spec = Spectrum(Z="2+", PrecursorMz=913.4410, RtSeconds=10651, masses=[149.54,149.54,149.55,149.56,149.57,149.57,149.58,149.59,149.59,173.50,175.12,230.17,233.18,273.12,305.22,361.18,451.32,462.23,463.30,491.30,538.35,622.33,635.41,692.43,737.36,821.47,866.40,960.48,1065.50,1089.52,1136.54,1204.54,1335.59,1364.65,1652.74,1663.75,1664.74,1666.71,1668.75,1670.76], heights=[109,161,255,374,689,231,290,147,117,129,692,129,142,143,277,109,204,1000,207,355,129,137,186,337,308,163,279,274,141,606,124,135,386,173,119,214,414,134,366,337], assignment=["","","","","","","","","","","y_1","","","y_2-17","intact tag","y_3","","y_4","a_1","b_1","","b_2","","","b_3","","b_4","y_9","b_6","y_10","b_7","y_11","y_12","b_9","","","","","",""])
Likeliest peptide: (tmtpro)-WMDEAQALDTADR
How sure: 99%
Calculated monoisotopic mass: 1824.8637 Da
Precursor mass error: +2.0 ppm
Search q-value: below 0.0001
Species: Mus musculus

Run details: The sample under study is from Mus musculus. Peptides were generated by digestion with trypsin. Run on Orbitrap Fusion, fragmented with HCD.